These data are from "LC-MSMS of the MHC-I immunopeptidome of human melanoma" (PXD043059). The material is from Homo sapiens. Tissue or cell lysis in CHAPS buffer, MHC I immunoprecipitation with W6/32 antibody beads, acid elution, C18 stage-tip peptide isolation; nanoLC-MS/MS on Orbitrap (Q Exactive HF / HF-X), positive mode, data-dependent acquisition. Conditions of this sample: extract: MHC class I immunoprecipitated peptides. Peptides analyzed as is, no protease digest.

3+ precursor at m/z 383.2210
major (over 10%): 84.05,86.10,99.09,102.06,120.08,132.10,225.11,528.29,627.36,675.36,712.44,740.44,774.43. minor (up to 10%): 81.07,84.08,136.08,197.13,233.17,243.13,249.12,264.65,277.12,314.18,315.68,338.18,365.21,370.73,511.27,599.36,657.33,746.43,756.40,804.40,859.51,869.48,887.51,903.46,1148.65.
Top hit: KRQDVIFEL [98%]
Modifications: none
Molecular formula: C52H86N14O15
Calculated mass: 1146.6397 Da
Precursor error: +1.3 ppm
Share of listed intensity explained: 71%
Backbone bonds with an ion: 5 of 8
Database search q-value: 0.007
Organism: Homo sapiens
Observed mass: 1146.641 Da
Peak assignments:
84.05 → E-H2O immonium
84.08 → K-NH3 immonium
86.10 → L/I immonium
102.06 → E immonium
120.08 → F immonium
132.10 → y1
243.13 → y2-H2O
249.12 → FE-CO internal
264.65 → b4++
277.12 → FE internal
314.18 → b5++
370.73 → b6++
511.27 → b4-NH3
528.29 → b4
599.36 → a5
627.36 → b5
712.44 → a6
740.44 → b6
887.51 → b7